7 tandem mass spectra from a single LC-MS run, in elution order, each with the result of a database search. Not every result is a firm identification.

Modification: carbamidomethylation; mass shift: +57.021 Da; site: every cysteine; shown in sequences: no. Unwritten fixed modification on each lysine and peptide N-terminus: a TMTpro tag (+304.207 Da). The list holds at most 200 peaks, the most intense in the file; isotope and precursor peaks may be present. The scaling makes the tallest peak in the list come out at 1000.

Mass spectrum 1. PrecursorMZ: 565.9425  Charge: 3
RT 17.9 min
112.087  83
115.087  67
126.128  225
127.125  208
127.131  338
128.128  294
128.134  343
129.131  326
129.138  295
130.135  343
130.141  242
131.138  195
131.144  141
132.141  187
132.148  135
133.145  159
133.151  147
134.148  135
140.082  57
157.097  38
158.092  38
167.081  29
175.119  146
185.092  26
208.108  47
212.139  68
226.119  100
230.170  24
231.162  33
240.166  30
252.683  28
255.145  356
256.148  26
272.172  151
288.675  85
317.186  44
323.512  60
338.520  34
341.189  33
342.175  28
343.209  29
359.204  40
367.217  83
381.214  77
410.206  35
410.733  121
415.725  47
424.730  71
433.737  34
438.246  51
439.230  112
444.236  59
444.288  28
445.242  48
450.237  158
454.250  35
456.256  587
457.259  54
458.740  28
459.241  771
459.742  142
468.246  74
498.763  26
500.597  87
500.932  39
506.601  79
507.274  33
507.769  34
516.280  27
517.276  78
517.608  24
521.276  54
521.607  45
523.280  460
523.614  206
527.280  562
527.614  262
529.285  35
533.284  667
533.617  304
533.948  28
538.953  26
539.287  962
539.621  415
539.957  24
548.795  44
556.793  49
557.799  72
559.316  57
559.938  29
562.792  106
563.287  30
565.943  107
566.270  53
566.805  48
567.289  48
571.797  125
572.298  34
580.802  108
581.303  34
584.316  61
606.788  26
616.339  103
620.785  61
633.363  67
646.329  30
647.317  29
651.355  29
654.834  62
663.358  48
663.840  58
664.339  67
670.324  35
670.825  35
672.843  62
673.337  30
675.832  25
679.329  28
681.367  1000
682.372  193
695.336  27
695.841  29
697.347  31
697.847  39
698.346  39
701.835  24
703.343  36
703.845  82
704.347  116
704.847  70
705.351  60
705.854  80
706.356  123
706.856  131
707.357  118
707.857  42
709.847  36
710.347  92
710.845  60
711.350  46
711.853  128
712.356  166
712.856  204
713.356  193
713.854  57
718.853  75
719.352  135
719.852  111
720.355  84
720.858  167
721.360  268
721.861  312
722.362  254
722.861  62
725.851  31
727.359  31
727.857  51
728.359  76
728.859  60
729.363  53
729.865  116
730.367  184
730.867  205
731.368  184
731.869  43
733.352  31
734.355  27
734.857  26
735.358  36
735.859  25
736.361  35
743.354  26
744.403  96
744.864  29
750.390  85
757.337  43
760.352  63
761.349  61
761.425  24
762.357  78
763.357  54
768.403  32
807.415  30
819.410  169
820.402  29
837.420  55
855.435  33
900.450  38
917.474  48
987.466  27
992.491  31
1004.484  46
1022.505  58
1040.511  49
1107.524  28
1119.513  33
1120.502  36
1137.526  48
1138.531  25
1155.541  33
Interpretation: RDGQSS[Phospho]PQPSPR (0.95)
Explained intensity: 48%
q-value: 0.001
Precursor neutral mass: 1694.806 Da
Order taken from the database: none
Fragment matches: immonium R-NH3 112.087; tag reporter 126.128; tag reporter 127.125; tag reporter 127.131; tag reporter 128.128; tag reporter 128.134; tag reporter 129.131; tag reporter 129.138; tag reporter 130.135; tag reporter 130.141; tag reporter 131.138; tag reporter 131.144; tag reporter 132.141; tag reporter 132.148; tag reporter 133.145; tag reporter 133.151; tag reporter 134.148; PS-CO internal 157.097; y1-NH3+ 158.092; PS-H2O internal 167.081; y1+ 175.119; PS internal 185.092; PQ internal 226.119; b1++ 231.162; y2-NH3+ 255.145; y2-NH3+ isotope 256.148; y2+ 272.172; b2++ 288.675; b3++ 317.186; y6++ 341.189; y3-NH3+ 342.175; y3+ 359.204; b4++ 381.214; PQPS internal 410.206; b5-H2O++ 415.725; b5++ 424.730; y4-H2O+ 438.246; y4-NH3+ 439.230; y4+ 456.256; y4+ isotope 457.259; b6-H3PO4++ 459.241; b6-H3PO4++ isotope 459.742; b7-H3PO4++ 507.769; precursor-H3PO4+++ 533.284; precursor-H3PO4+++ isotope 533.617; precursor-H3PO4+++ 2nd isotope 533.948; b2-NH3+ 559.316; precursor-H2O+++ 559.938; precursor+++ 565.943; b8-H3PO4++ 571.797; b8-H3PO4++ isotope 572.298; y5+ 584.316; b3-NH3+ 616.339; b8++ 620.785; b3+ 633.363; y6-H2O+ 663.358; b10-H3PO4++ 663.840; y6-NH3+ 664.339; y6+ 681.367; y6+ isotope 682.372; y7-H3PO4+ 750.390; b4+ 761.425; y8-H3PO4+ 837.420; b6-H3PO4+ 917.474; y10-H3PO4+ 1022.505; y11-H3PO4+ 1137.526; y11-H3PO4+ isotope 1138.531

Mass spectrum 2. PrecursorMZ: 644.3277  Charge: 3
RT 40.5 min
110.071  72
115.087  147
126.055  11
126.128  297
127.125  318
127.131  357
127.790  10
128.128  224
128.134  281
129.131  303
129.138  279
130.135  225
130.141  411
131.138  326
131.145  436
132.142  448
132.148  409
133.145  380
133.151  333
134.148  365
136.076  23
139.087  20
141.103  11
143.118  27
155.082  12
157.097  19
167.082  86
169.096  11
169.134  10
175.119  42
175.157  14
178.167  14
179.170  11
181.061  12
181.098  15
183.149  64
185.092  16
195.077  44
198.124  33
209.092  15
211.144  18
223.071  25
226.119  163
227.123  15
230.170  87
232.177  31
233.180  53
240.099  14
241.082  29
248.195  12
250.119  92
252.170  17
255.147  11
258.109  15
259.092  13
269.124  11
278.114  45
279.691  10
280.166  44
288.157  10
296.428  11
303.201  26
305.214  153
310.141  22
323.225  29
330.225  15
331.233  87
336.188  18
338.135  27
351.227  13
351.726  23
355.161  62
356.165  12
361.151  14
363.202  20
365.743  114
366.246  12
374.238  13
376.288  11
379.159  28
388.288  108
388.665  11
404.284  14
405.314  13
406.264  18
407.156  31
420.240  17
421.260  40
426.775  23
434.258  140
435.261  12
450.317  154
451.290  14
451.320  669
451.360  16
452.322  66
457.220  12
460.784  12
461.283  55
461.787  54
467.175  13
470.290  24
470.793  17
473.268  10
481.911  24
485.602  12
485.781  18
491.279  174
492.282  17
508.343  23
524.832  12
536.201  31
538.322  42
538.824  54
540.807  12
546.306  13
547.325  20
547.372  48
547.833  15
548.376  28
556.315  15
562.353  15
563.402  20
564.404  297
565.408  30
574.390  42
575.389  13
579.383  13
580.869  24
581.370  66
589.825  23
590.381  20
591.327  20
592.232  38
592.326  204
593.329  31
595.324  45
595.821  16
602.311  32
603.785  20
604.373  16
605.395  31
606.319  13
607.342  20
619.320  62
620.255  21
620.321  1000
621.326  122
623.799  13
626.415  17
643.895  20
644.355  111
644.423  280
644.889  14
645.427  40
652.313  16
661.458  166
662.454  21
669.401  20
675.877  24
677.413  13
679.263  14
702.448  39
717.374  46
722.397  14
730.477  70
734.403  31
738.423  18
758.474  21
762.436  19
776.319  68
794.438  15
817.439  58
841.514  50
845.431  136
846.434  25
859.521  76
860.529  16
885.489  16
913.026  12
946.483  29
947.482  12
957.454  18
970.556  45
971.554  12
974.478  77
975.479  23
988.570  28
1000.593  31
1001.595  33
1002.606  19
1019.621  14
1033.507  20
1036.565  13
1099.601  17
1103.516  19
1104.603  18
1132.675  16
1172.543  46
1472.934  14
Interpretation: EGEPQEES[Phospho]PLK (0.99)
Explained intensity: 71%
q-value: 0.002
Precursor neutral mass: 1929.961 Da
Order taken from the database: none
Fragment matches: tag reporter 126.128; tag reporter 127.125; tag reporter 127.131; tag reporter 128.128; tag reporter 128.134; tag reporter 129.131; tag reporter 129.138; tag reporter 130.135; tag reporter 130.141; tag reporter 131.138; tag reporter 131.145; tag reporter 132.142; tag reporter 132.148; tag reporter 133.145; tag reporter 133.151; tag reporter 134.148; PL-CO internal 183.149; PQ-CO internal 198.124; PL internal 211.144; PQ internal 226.119; PQ internal isotope 227.123; QE-H2O internal 240.099; EE-H2O internal 241.082; QE internal 258.109; EE internal 259.092; whole tag 305.214; y3++ 331.233; EPQ internal 355.161; EPQ internal isotope 356.165; y4-H3PO4++ 365.743; y4-H3PO4++ isotope 366.246; a1+ 406.264; b1+ 434.258; b1+ isotope 435.261; y1+ 451.320; y1+ isotope 452.322; b2-H2O+ 473.268; b2+ 491.279; b2+ isotope 492.282; y2+ 564.404; y2+ isotope 565.408; a3+ 592.326; a3+ isotope 593.329; b3-H2O+ 602.311; y8-H3PO4++ 607.342; b3+ 620.321; b3+ isotope 621.326; y3+ 661.458; b4+ 717.374; y4-H3PO4+ 730.477; a5+ 817.439; b5+ 845.431; b5+ isotope 846.434; y5-H3PO4+ 859.521; y5-H3PO4+ isotope 860.529; a6+ 946.483; a6+ isotope 947.482; b6-NH3+ 957.454; b6+ 974.478; b6+ isotope 975.479; y6-H3PO4+ 988.570; b7+ 1103.516; b8-H3PO4+ 1172.543

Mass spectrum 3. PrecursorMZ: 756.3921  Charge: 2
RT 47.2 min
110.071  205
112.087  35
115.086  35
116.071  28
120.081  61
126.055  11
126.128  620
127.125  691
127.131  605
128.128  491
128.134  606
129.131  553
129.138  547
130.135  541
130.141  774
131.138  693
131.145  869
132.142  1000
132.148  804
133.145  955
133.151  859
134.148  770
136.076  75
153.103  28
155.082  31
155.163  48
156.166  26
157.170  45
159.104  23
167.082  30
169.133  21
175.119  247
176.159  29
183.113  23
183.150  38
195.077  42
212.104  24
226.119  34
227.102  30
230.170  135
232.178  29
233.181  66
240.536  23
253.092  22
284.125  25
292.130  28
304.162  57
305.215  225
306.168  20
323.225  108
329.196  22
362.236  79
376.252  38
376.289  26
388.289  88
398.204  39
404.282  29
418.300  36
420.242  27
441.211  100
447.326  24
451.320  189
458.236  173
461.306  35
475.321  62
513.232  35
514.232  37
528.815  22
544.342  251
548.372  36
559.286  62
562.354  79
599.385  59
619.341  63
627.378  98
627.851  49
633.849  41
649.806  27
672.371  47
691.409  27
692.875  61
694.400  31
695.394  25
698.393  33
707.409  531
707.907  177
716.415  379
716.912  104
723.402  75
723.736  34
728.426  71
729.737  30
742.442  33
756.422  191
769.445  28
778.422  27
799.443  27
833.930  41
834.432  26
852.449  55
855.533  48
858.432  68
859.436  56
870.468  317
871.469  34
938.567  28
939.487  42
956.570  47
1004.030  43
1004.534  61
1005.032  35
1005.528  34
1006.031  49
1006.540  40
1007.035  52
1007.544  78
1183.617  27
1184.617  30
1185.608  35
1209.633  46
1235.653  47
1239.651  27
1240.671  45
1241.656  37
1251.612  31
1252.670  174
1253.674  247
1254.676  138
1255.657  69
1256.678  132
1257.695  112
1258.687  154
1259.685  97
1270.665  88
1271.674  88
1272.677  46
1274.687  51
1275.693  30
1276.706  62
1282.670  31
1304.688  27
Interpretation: GLS[Phospho]PTLTPGER (0.98)
Explained intensity: 70%
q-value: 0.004
Precursor neutral mass: 1510.770 Da
Order taken from the database: P4-T5, P8-G9
Fragment matches: immonium R-NH3 112.087; tag reporter 126.128; tag reporter 127.125; tag reporter 127.131; tag reporter 128.128; tag reporter 128.134; tag reporter 129.131; tag reporter 129.138; tag reporter 130.135; tag reporter 130.141; tag reporter 131.138; tag reporter 131.145; tag reporter 132.142; tag reporter 132.148; tag reporter 133.145; tag reporter 133.151; tag reporter 134.148; y1+ 175.119; PGE internal 284.125; y2+ 304.162; whole tag 305.215; b1+ 362.236; y4-NH3+ 441.211; a2+ 447.326; y4+ 458.236; b2+ 475.321; b3-H3PO4+ 544.342; y5+ 559.286; y6+ 672.371; precursor-H3PO4++ 707.409; precursor-H3PO4++ isotope 707.907; b5-H3PO4+ 742.442; b6-H3PO4+ 855.533; y8+ 870.468; y8+ isotope 871.469; y9-H3PO4+ 939.487; b7-H3PO4+ 956.570

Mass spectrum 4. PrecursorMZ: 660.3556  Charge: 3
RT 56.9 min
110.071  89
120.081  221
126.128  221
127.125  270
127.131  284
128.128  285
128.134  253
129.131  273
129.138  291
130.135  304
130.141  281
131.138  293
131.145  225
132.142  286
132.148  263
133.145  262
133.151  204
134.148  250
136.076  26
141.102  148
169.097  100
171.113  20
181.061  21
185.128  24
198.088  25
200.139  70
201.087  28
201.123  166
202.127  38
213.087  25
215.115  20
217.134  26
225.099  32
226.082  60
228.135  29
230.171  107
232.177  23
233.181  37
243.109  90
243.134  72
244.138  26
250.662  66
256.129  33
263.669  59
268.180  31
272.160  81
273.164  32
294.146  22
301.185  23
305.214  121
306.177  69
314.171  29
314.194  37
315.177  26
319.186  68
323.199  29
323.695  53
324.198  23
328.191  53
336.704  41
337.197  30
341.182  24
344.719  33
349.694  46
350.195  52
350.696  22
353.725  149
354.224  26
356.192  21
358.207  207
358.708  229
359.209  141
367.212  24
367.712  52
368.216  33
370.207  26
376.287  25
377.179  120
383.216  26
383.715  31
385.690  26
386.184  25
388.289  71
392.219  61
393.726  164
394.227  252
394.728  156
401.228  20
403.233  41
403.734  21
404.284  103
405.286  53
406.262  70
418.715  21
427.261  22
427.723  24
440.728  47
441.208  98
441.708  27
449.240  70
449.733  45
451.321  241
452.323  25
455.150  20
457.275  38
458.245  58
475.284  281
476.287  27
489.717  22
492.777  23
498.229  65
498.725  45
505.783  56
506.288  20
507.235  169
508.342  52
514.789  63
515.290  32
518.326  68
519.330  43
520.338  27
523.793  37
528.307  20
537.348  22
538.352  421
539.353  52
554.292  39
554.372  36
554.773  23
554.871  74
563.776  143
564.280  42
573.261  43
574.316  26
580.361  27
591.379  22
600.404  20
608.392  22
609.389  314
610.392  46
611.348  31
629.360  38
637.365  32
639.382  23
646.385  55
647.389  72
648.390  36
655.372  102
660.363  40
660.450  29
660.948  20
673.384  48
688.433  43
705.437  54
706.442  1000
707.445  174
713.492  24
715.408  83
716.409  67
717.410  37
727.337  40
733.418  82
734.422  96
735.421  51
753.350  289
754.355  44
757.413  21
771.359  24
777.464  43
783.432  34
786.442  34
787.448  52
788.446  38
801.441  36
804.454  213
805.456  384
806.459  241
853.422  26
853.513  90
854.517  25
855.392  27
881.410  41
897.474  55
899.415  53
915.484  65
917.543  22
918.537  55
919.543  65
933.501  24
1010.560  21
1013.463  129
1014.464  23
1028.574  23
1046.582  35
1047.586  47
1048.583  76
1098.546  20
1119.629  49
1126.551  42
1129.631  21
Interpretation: TS[Phospho]PTQNLFPASK (0.99)
Explained intensity: 52%
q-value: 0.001
Precursor neutral mass: 1978.045 Da
Order taken from the database: none
Fragment matches: immonium F 120.081; tag reporter 126.128; tag reporter 127.125; tag reporter 127.131; tag reporter 128.128; tag reporter 128.134; tag reporter 129.131; tag reporter 129.138; tag reporter 130.135; tag reporter 130.141; tag reporter 131.138; tag reporter 131.145; tag reporter 132.142; tag reporter 132.148; tag reporter 133.145; tag reporter 133.151; tag reporter 134.148; PAS internal 256.129; whole tag 305.214; y4-H2O++ 344.719; y4++ 353.725; y4++ isotope 354.224; QNL internal 356.192; b1+ 406.262; y5++ 427.261; PTQN internal 441.208; y1+ 451.321; y1+ isotope 452.323; b2-H3PO4+ 475.284; b2-H3PO4+ isotope 476.287; y2-H2O+ 520.338; y2+ 538.352; y2+ isotope 539.353; PTQNL internal 554.292; b2+ 573.261; y3-H2O+ 591.379; y3+ 609.389; y3+ isotope 610.392; y9++ 655.372; b4-H3PO4+ 673.384; y4-H2O+ 688.433; y4+ 706.442; y4+ isotope 707.445; b4-H2O+ 753.350; b4-H2O+ isotope 754.355; b4+ 771.359; b5-H3PO4+ 801.441; y5+ 853.513; y5+ isotope 854.517; b5-H2O+ 881.410; b5+ 899.415; b6-H3PO4+ 915.484; b6+ 1013.463; b6+ isotope 1014.464; b7-H3PO4+ 1028.574; a7+ 1098.546; b7+ 1126.551

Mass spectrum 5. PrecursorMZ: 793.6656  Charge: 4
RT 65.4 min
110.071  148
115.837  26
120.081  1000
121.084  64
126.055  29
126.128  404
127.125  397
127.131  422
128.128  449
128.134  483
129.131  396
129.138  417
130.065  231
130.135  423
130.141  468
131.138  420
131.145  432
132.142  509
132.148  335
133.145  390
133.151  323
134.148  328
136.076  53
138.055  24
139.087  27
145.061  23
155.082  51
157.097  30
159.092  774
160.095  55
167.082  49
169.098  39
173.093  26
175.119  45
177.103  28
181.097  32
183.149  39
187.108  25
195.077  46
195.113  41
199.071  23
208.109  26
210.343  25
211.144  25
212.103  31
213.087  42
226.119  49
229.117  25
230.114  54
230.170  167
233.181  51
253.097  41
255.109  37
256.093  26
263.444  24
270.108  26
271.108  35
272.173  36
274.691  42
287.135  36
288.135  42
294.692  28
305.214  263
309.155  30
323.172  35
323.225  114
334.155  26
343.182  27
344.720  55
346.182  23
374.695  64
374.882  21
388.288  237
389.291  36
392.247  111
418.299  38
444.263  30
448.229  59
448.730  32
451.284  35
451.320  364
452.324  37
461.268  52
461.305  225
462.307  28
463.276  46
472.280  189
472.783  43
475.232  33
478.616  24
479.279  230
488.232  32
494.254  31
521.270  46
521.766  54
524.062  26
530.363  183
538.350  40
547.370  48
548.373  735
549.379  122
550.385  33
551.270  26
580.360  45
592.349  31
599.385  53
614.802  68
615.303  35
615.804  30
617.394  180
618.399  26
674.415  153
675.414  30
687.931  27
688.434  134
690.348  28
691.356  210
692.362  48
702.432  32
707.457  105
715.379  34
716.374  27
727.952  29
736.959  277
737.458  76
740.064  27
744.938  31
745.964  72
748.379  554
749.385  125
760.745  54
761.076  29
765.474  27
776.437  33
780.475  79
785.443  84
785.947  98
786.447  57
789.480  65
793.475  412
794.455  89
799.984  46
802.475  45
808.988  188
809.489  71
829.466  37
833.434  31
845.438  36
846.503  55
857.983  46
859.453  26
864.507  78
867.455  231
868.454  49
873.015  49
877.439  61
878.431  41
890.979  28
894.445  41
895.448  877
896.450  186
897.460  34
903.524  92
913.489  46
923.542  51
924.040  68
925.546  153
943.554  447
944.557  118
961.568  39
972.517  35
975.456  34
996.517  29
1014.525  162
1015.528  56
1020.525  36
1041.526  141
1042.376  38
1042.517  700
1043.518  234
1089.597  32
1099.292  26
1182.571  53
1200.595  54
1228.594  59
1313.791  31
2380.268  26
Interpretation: SSPDGFFWTQGSPKPGTAS[Phospho]PK (0.99)
Explained intensity: 77%
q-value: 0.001
Precursor neutral mass: 3170.633 Da
Order taken from the database: P3-D4, T9-Q10, P13-K14, P15-A18
Fragment matches: immonium F 120.081; immonium F isotope 121.084; tag reporter 126.128; tag reporter 127.125; tag reporter 127.131; tag reporter 128.128; tag reporter 128.134; tag reporter 129.131; tag reporter 129.138; tag reporter 130.135; tag reporter 130.141; tag reporter 131.138; tag reporter 131.145; tag reporter 132.142; tag reporter 132.148; tag reporter 133.145; tag reporter 133.151; tag reporter 134.148; GS internal 145.061; PG internal 155.082; immonium W 159.092; immonium W isotope 160.095; TA internal 173.093; TQ-H2O internal 212.103; PD internal 213.087; TQ internal 230.114; PDG internal 270.108; y2++ 274.691; TQG internal 287.135; WT internal 288.135; whole tag 305.214; FW internal 334.155; y4-H3PO4++ 344.720; b1+ 392.247; a2+ 451.284; y1+ 451.320; y1+ isotope 452.324; b2-H2O+ 461.268; y7-H3PO4++ 472.280; y7-H3PO4++ isotope 472.783; b2+ 479.279; y7++ 521.270; y2-H2O+ 530.363; y2+ 548.373; y2+ isotope 549.379; y2+ 2nd isotope 550.385; y3-H3PO4+ 617.394; y3-H3PO4+ isotope 618.399; GSPK internal 674.415; GSPK internal isotope 675.414; y4-H3PO4+ 688.434; b4+ 691.356; b4+ isotope 692.362; y3+ 715.379; y9-H3PO4++ 736.959; y9-H3PO4++ isotope 737.458; b5+ 748.379; b5+ isotope 749.385; y10-H3PO4++ 780.475; y9++ 785.947; y9++ isotope 786.447; y5-H3PO4+ 789.480; y11-H3PO4++ 808.988; y11-H3PO4++ isotope 809.489; y10++ 829.466; y6-H3PO4+ 846.503; y11++ 857.983; a6+ 867.455; a6+ isotope 868.454; y12-H3PO4++ 873.015; b6-H2O+ 877.439; b6+ 895.448; b6+ isotope 896.450; b6+ 2nd isotope 897.460; y12-NH3++ 913.489; y13-H3PO4++ 923.542; y13-H3PO4++ isotope 924.040; y7-H3PO4+ 943.554; y7-H3PO4+ isotope 944.557; y13++ 972.517; a7+ 1014.525; a7+ isotope 1015.528; y7+ 1041.526; b7+ 1042.517; b7+ isotope 1043.518; a8+ 1200.595; b8+ 1228.594

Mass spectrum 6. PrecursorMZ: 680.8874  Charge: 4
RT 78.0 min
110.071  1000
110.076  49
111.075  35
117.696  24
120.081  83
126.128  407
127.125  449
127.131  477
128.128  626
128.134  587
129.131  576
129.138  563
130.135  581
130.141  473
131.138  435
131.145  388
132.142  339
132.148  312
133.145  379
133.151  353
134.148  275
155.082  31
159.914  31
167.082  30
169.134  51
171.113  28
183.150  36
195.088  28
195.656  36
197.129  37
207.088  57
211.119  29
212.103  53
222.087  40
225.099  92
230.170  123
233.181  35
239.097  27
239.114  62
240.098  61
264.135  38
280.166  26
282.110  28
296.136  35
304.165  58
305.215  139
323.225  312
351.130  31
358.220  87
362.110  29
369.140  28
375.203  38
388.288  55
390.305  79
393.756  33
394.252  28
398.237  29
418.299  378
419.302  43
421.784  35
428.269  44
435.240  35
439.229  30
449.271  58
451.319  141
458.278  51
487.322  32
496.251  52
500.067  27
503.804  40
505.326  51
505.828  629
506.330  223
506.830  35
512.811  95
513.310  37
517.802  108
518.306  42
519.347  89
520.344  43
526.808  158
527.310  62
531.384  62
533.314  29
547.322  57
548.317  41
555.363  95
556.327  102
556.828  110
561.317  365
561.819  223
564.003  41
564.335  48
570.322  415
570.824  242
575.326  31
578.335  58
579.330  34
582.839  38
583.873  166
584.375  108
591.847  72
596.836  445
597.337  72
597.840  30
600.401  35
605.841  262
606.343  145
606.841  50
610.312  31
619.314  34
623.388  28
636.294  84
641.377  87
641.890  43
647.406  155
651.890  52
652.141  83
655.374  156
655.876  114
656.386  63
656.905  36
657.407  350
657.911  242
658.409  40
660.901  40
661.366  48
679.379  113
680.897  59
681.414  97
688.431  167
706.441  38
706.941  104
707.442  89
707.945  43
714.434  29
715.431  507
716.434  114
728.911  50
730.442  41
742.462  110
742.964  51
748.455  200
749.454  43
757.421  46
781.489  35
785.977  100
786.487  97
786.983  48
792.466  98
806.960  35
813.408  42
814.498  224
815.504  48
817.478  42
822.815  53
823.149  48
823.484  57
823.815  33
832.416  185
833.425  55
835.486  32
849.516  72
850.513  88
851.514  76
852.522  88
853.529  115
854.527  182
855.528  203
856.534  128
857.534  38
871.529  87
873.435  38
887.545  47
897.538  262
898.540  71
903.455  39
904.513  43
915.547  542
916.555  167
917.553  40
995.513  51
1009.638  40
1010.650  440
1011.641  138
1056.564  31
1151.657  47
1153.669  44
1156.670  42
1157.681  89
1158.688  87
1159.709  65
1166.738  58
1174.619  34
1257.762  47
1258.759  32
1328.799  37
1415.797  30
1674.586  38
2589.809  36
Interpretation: no confident match
Precursor neutral mass: 2719.520 Da

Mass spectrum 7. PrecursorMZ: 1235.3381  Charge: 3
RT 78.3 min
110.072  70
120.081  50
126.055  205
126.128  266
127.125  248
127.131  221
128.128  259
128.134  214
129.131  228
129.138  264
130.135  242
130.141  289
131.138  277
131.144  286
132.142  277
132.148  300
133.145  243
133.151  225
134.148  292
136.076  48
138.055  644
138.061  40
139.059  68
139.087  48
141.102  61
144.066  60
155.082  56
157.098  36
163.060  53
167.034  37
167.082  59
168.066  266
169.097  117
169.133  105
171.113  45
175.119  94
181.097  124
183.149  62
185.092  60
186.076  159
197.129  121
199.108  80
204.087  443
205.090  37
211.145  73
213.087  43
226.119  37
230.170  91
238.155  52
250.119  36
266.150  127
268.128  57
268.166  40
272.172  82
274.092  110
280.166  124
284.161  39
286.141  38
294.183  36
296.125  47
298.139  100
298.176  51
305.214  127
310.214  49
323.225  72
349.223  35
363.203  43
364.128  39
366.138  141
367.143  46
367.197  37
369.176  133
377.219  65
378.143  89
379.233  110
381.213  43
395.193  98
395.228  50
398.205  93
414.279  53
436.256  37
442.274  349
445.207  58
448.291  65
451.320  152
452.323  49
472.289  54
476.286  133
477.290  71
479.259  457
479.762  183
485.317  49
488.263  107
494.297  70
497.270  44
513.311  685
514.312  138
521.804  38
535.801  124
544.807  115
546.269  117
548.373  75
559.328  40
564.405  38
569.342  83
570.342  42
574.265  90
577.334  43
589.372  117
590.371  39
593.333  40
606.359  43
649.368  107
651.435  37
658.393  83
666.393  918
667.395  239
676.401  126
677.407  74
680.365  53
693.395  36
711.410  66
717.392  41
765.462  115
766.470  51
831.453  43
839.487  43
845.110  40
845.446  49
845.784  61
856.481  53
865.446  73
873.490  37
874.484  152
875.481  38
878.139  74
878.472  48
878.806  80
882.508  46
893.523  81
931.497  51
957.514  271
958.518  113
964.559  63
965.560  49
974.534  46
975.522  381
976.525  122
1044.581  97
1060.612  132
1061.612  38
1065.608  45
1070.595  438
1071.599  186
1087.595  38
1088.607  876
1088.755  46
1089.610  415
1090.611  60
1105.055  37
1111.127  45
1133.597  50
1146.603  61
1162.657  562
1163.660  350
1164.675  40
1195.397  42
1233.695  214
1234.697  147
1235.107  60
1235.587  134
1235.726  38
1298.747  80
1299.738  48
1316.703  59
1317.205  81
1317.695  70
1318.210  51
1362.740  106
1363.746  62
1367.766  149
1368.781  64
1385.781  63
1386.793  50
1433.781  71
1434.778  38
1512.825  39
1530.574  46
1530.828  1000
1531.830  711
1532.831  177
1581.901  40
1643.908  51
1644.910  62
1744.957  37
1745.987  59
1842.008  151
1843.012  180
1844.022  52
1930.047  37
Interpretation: HAPTYTIPLSPVLS[Phospho]PTLPAEAPTAQVPPSLPR with an M+1 precursor (0.75); alternatively HAPTYTIPLS[Phospho]PVLSPTLPAEAPTAQVPPSLPR with an M+1 precursor (0.20)
Precursor neutral mass: 3702.992 Da (M+1 peak)
Fragment matches for the first candidate: immonium H 110.072; tag reporter 126.128; tag reporter 127.125; tag reporter 127.131; tag reporter 128.128; tag reporter 128.134; tag reporter 129.131; tag reporter 129.138; tag reporter 130.135; tag reporter 130.141; tag reporter 131.138; tag reporter 131.144; tag reporter 132.142; tag reporter 132.148; tag reporter 133.145; tag reporter 133.151; tag reporter 134.148; immonium Y 136.076; AP-CO internal 141.102; SP-CO internal 157.098; SP-H2O internal 167.082; AP internal 169.097; PV-CO internal 169.133; PT-CO internal 171.113; y1+ 175.119; PT-H2O internal 181.097; IP-CO internal 183.149; SP internal 185.092; PV internal 197.129; PT internal 199.108; IP internal 211.145; SPV-H2O internal 266.150; y2+ 272.172; PLS-H2O internal 280.166; SPV internal 284.161; VPP internal 294.183; PAE internal 298.139; PLS internal 298.176; whole tag 305.214; PVL internal 310.214; PAEA internal 369.176; LS[Phospho]P internal 378.143; VPPS internal 381.213; PLSP internal 395.228; PTAQ internal 398.205; a1+ 414.279; b1+ 442.274; y4+ 472.289; b6-H2O++ 479.259; b6-H2O++ isotope 479.762; a2+ 485.317; b6++ 488.263; PLSPV internal 494.297; PTAQV internal 497.270; b2+ 513.311; b2+ isotope 514.312; b7-H2O++ 535.801; b7++ 544.807; y5+ 569.342; y5+ isotope 570.342; PVLS[Phospho]P internal 574.265; b8++ 593.333; y6-NH3+ 649.368; y6+ 666.393; y6+ isotope 667.395; b10++ 693.395; b4+ 711.410; y14++ 717.392; y7+ 765.462; y7+ isotope 766.470; b14-H3PO4++ 882.508; y8+ 893.523; b14++ 931.497; b6-H2O+ 957.514; b6-H2O+ isotope 958.518; y9+ 964.559; y9+ isotope 965.560; b6+ 975.522; b6+ isotope 976.525; a7+ 1060.612; a7+ isotope 1061.612; y10+ 1065.608; b7-H2O+ 1070.595; b7-H2O+ isotope 1071.599; b7+ 1088.607; b7+ isotope 1089.610; b7+ 2nd isotope 1090.611; y11+ 1162.657; y11+ isotope 1163.660; y12+ 1233.695; y12+ isotope 1234.697; b9+ 1298.747; y13+ 1362.740; y13+ isotope 1363.746; b10-H2O+ 1367.766; b10-H2O+ isotope 1368.781; b10+ 1385.781; b10+ isotope 1386.793; y14+ 1433.781; y14+ isotope 1434.778; y15-H2O+ 1512.825; y15+ 1530.828; y15+ isotope 1531.830; y15+ 2nd isotope 1532.831; b12+ 1581.901; y16+ 1643.908; y16+ isotope 1644.910; y17+ 1744.957; y18+ 1842.008; y18+ isotope 1843.012; y18+ 2nd isotope 1844.022

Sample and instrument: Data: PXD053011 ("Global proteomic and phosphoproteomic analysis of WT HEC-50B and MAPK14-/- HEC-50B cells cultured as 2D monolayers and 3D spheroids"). organism=Homo sapiens. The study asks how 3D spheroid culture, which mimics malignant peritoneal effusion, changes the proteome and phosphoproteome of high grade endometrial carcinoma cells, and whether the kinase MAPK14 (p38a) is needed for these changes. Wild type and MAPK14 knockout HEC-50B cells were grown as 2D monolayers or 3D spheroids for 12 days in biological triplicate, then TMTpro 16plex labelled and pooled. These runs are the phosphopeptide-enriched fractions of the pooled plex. Sample details: strain: HEC-50B; material: cells; time: 12 days culture; extract: phosphopeptides (Fe-NTA enrichment); mixed conditions: wild type and MAPK14 knockout, 2D monolayer and 3D spheroid; fraction: 4. Peptides were produced with trypsin as the protease. The spectra come from Orbitrap Exploris 480, and fragmentation was by HCD.